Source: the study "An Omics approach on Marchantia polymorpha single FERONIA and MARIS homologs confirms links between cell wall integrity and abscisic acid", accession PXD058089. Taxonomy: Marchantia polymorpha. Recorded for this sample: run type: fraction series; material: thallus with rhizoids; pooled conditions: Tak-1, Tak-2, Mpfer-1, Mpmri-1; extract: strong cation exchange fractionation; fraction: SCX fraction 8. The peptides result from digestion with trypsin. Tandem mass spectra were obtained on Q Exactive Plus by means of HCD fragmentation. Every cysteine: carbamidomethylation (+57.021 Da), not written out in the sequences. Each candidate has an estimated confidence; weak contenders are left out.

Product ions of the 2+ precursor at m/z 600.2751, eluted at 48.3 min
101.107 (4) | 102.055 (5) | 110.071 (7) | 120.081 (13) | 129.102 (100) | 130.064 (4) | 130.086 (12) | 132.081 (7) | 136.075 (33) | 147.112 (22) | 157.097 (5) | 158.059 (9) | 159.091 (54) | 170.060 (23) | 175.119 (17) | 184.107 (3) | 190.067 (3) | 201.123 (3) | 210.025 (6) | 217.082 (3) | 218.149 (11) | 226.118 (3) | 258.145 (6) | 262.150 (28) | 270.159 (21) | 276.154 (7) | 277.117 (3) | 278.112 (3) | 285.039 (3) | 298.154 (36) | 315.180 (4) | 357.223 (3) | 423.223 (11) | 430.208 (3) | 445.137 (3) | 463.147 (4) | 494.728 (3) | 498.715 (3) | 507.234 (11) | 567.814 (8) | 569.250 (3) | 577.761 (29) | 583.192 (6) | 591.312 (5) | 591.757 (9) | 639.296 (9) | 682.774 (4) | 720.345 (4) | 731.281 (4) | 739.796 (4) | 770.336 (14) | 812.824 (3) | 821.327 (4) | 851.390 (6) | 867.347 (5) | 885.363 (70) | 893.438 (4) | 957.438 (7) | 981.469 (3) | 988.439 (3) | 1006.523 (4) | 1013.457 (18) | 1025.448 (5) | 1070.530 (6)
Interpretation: WKDMSEFEK
Estimated probability: 99%
Alternative assignments: -
PTMs: none
Formula: C54H78N12O17S
Mass error: +2.3 ppm
Share of listed intensity explained: 58%
Bond coverage: 7 of 8
Observed mass: 1198.536 Da
Residues whose order the peaks leave open: S5-E6
Annotation: 147.112 is y1 +K, 276.154 is y2 +E, 423.223 is y3 +F, 639.296 is y5 +SE, 770.336 is y6 +M, 885.363 is y7 +D, 1013.457 is y8 +K, 507.234 is y8(2+), 315.180 is b2 +WK, 430.208 is b3 +D, 129.102 is y1-H2O, 130.086 is y1-NH3, 258.145 is y2-H2O, 867.347 is y7-H2O, 498.715 is y8-NH3(2+), 298.154 is b2-NH3, 591.757 is parent-NH3(2+), 217.082 is int(SE), 277.117 is int(EF), 463.147 is int(DMSE), 101.107 is immonium K, 102.055 is immonium E, 120.081 is immonium F, 159.091 is immonium W